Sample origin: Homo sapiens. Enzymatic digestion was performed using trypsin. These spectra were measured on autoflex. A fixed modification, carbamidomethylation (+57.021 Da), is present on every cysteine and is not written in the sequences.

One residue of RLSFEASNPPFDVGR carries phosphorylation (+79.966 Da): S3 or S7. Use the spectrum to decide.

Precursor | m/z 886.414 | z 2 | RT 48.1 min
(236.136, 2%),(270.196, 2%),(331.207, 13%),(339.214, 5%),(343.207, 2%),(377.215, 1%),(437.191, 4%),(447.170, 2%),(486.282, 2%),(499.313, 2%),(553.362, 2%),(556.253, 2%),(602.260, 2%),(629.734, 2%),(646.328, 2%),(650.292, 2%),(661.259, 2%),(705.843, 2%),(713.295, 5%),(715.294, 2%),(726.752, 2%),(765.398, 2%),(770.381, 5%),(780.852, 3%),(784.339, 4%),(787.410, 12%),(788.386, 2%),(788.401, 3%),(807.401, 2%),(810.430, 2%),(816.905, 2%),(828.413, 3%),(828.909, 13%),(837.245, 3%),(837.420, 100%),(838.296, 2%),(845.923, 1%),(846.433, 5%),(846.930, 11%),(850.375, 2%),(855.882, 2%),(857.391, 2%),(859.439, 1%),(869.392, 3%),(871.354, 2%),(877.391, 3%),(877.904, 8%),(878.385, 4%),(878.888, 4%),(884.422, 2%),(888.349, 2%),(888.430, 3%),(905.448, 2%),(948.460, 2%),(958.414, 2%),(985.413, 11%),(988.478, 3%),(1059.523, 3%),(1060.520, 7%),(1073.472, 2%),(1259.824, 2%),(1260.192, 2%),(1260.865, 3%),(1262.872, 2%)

Fits S3, not S7: b3 at 437.191, b5 at 713.295 and b6 at 784.339. The modification resides on S3; written in full, RLS[Phospho]FEASNPPFDVGR.

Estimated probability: 99%
Ion assignments: y3 (331.207), y7 (787.410), y9 (988.478), y10 (1059.523), b2 (270.196), b3 (437.191), b5 (713.295), b6 (784.339), b8 (985.413), y7-NH3 (770.381), y8-NH3 (884.422), b3-H3PO4 (339.214), b4-H3PO4 (486.282), precursor-H3PO4++ (837.420), precursor-NH3++ (877.904)